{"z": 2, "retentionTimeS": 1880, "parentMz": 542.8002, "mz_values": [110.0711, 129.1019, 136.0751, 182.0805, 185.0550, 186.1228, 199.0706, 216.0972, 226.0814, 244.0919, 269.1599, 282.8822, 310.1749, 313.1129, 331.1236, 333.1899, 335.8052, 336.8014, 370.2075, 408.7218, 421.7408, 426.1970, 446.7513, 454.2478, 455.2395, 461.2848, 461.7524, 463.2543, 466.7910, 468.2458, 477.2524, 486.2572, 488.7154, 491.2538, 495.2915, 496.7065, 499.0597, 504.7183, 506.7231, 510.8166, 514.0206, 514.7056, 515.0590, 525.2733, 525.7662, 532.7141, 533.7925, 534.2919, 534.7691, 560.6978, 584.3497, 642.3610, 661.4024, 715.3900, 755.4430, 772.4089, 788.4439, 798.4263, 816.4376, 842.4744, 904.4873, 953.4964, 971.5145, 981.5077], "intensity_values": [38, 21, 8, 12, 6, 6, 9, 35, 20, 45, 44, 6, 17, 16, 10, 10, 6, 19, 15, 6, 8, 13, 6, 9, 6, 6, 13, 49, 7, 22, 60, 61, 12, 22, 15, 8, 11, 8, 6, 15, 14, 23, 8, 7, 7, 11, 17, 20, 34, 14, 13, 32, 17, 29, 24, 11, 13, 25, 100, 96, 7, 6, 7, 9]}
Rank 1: IRSQVMTHL, firm
Calculated monoisotopic mass: 1083.5859 Da | Matched intensity: 38% | Neutral mass: 1083.586 Da | Order not shown by the fragments: R2-V5
Ions assigned:
mz,ion
110.0711,imm H
269.1599,y2+
370.2075,y3+
408.7218,b7++
468.2458,b8-H2O++
477.2524,b8++
486.2572,y8++
533.7925,parent-H2O++
534.2919,parent-H2O++ 13C
584.3497,b5+
715.3900,b6+
788.4439,a7+
798.4263,b7-H2O+
816.4376,b7+
953.4964,b8+
971.5145,y8+
Looks chimeric with: NESLFGKKY, charge 2, m/z 543.28; its peaks: y1+ 182.0805, b2+ 244.0919, y2+ 310.1749, b3+ 331.1236, y4+ 495.2915, y5+ 642.3610, y6+ 755.4430, y7+ 842.4744, b8+ 904.4873

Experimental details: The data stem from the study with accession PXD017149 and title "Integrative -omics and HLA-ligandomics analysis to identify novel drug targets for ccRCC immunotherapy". Taxon: Homo sapiens. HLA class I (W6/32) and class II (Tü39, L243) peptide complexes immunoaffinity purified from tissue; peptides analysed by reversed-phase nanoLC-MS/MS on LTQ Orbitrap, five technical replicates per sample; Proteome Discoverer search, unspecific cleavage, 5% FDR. Conditions of this sample: material: tumor tissue; clinical group: clear cell renal cell carcinoma; extract: HLA class I peptides (W6/32 immunoprecipitation). No protease was used to prepare these peptides. MS instrument: LTQ Orbitrap | fragmentation: HCD.